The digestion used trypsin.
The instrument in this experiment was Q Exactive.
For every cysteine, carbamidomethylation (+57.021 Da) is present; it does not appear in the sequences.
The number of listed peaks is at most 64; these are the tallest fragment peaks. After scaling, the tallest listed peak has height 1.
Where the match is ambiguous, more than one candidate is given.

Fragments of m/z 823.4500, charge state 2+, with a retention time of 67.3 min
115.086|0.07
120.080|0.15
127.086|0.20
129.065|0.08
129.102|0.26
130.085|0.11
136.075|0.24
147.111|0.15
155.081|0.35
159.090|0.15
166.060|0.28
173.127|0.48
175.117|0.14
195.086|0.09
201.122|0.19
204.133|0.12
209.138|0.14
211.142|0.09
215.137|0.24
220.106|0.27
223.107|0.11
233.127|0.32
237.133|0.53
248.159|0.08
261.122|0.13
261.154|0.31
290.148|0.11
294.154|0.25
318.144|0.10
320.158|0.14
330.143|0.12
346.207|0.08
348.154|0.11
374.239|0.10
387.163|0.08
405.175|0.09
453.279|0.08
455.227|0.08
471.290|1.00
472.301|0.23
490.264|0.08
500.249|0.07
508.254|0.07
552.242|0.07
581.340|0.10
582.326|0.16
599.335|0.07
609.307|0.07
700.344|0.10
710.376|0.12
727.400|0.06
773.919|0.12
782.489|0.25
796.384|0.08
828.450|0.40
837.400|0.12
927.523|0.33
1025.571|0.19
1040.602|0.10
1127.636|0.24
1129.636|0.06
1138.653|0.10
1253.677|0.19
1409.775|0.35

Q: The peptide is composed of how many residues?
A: Peptide length = 15 residues.

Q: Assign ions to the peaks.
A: 175.117 y1; 209.138 a2; 237.133 b2; 294.154 b3; 508.254 b5; 727.400 b14-H2O²⁺; 773.919 y14²⁺; 782.489 y7; 1025.571 y9; 1138.653 y10; 1253.677 y11; 1409.775 y13

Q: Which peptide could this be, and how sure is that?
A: VHGVDINEPLLNLGR (confident, 98%)
Probable second peptide in the scan: SIGPYSLVTQQPLGGK (2+), giving 147.111 y1; 201.122 b2; 204.133 y2; 261.154 y3; 374.239 y4; 471.290 y5; 828.450 y8; 927.523 y9; 1040.602 y10; 1127.636 y11